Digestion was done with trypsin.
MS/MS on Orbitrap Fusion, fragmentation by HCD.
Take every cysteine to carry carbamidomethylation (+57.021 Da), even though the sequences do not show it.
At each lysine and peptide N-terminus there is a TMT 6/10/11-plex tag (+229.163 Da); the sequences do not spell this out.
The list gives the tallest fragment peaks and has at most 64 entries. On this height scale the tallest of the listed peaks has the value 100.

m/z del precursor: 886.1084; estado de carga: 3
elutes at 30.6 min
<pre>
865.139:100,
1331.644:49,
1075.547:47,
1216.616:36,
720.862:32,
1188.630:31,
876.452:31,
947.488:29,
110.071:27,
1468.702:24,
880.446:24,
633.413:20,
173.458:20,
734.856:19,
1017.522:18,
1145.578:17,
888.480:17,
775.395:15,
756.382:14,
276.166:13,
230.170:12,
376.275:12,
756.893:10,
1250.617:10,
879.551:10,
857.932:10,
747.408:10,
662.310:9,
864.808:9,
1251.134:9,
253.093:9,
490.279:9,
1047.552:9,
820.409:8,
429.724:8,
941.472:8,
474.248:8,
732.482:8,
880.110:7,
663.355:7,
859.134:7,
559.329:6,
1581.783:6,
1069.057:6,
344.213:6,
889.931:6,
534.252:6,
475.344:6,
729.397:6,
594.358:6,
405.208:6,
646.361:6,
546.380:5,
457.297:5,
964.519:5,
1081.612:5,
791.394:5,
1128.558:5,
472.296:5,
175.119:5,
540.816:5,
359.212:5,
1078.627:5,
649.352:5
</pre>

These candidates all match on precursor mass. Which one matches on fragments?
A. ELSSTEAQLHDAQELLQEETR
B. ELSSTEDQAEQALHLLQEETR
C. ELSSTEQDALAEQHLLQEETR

The answer is A, ELSSTEAQLHDAQELLQEETR. Per candidate, the matched b and y ions number 29 for A, 14 for B and 14 for C.

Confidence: fairly confident, 90%
Marked peaks: 110.071 [imm H], 175.119 [y1], 230.170 [intact tag], 253.093 [int. HD], 276.166 [y2], 359.212 [b1], 405.208 [y3], 472.296 [b2], 534.252 [y4], 559.329 [b3], 646.361 [b4], 662.310 [y5], 663.355 [b10++], 720.862 [b11++], 729.397 [b5-H2O], 734.856 [y12++], 747.408 [b5], 756.382 [b12++], 775.395 [y6], 791.394 [y13++], 820.409 [b13++], 876.452 [b6], 880.110 [parent-H2O+++], 888.480 [y7], 941.472 [b15++], 947.488 [b7], 1017.522 [y8], 1047.552 [a8], 1075.547 [b8], 1128.558 [y9-NH3], 1145.578 [y9], 1188.630 [b9], 1216.616 [y10], 1331.644 [y11], 1468.702 [y12], 1581.783 [y13]